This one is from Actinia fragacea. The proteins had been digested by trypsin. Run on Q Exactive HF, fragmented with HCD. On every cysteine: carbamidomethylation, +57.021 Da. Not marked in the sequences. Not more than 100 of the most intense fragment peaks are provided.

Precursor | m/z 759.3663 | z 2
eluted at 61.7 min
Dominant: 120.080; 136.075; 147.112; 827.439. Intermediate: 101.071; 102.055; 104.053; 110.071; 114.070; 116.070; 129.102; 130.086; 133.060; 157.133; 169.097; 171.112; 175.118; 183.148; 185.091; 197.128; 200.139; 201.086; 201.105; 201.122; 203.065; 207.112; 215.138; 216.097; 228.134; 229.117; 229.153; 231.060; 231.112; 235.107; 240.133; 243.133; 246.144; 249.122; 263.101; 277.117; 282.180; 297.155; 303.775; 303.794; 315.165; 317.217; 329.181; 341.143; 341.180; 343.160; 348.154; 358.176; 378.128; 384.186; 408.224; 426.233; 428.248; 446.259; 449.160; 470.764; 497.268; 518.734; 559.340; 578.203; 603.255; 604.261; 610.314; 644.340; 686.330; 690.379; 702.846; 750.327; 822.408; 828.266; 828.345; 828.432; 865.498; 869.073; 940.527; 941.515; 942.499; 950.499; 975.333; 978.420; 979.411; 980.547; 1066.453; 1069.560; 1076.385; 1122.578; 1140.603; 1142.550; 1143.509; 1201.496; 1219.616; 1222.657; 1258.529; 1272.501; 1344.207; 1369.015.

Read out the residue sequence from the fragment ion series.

Precursor m/z 759.3663, charge 2+, neutral mass 1516.718 Da.

Beginning at water plus a proton (19.018), read the y ions from the C-terminus:
y1 147.112: +128.094 = K
y3 317.217: +170.105 = a gap, perhaps A + V, or G + L/I
y4 446.259: +129.042 = E
y5 559.340: +113.081 = L/I
y6 690.379: +131.039 = M
y7 827.439: +137.060 = H
y8 940.527: +113.088 = L/I
y9 1069.560: +129.033 = E
y10 1140.603: +71.043 = A
Last y -> MH+ (whole peptide): 377.12 = an unassigned stretch

We read the b series from the N-terminus, starting from a proton (1.007):
b2 231.060: +230.053 = a gap consistent with D + D
b3 378.128: +147.068 = F
b4 449.160: +71.032 = A
b5 578.203: +129.043 = E
b7 828.345: +250.142 = a gap, perhaps H + L/I
b? 1201.496: +373.151 = an unassigned stretch
b? 1258.529: +57.033 = G
From the final b ion to the full peptide (MH+, water subtracted): 241.19 = a gap, perhaps K + L/I

From b 1258.529, y 147.112 and the neutral mass: 113.09 = L/I

That gives <gap 230.053>FAELHMLEGLK; these steps do not settle the rest. L is written for L/I.

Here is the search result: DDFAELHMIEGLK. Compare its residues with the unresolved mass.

DD weighs 230.054, for the gap of 230.053.
Total: 1516.723 Da calculated, 1516.718 Da from the precursor.

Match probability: 99%
Marked peaks: 102.055 -> Imm-E; 104.053 -> Imm-M; 110.071 -> Imm-H; 120.080 -> Imm-F; 129.102 -> y(1)-H2O; 130.086 -> y(1)-NH3; 147.112 -> y(1); 203.065 -> a(2); 231.060 -> b(2); 317.217 -> y(3); 348.154 -> internal-FAE; 378.128 -> b(3); 428.248 -> y(4)-H2O; 446.259 -> y(4); 449.160 -> b(4); 470.764 -> y(8)^2; 559.340 -> y(5); 578.203 -> b(5); 644.340 -> y(11)^2; 690.379 -> y(6); 827.439 -> y(7); 828.345 -> b(7); 940.527 -> y(8); 1069.560 -> y(9); 1122.578 -> y(10)-H2O; 1140.603 -> y(10); 1201.496 -> b(10); 1258.529 -> b(11)